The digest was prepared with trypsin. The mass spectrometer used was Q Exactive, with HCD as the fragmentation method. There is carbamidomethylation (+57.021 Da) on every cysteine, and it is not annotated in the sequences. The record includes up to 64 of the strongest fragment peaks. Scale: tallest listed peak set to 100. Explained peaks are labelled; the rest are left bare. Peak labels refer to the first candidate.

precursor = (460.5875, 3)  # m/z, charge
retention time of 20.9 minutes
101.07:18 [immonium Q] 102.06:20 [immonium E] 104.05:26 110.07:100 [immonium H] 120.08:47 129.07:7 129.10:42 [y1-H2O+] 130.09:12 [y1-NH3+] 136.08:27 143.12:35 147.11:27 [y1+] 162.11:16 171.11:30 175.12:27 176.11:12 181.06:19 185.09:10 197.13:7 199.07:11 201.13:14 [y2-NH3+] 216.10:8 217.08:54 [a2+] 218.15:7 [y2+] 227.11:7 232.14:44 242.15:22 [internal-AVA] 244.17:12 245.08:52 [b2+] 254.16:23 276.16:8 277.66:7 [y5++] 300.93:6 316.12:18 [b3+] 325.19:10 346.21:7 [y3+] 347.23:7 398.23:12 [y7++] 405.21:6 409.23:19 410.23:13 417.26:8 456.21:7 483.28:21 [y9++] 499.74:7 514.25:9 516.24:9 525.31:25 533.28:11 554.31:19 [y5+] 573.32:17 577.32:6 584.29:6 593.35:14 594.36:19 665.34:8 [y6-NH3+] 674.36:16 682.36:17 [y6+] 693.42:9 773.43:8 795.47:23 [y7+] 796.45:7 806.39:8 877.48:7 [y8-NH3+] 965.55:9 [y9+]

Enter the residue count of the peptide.
13 residues long.

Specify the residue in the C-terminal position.
K = lysine.

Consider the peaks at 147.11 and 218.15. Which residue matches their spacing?
Delta = 71.04; match: alanine (A) (residue mass 71.04).

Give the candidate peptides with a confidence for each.
1) DEAVAVLQAHQAK | confident

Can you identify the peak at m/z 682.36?
m/z 682.36 is y6+: the last 6 residues (QAHQAK), charge 1+.

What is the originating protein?
Polyadenylate-binding protein 1 (PABPC1, P11940), residues 608 to 620; it is shared, with other genes numbering 1.